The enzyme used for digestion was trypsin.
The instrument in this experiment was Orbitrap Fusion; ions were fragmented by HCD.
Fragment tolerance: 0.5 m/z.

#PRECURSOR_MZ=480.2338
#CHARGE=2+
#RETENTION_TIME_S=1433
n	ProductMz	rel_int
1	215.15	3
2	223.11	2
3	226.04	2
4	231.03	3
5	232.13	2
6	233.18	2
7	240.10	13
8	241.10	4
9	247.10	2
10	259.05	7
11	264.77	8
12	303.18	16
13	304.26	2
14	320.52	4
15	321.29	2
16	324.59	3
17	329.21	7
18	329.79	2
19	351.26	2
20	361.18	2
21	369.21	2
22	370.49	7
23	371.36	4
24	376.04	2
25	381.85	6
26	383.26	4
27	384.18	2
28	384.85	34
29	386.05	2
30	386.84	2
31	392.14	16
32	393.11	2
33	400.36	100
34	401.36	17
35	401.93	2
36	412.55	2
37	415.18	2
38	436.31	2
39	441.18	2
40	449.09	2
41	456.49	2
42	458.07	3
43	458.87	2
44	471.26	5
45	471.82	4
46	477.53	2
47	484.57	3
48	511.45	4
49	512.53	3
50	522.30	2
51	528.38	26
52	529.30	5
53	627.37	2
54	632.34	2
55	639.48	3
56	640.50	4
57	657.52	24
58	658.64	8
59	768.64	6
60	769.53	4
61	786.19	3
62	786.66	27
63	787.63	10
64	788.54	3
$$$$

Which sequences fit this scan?
(+42.01)-MEEKPAGR (0.99)

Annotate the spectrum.
y5++ (264.77) | b2+ or y3+ (303.18) | y4+ (400.36) | y4+ iso1 (401.36) | y5-NH3+ (511.45) | y5+ (528.38) | y5+ iso1 (529.30) | y6+ (657.52) | y6+ iso1 (658.64) | y7+ (786.66) | y7+ iso1 (787.63)

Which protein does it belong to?
UDP-glycosyltransferase 76E11 (UGT76E11, Q9SNB1), residues 1 to 8; number of other genes with the same peptide: 2.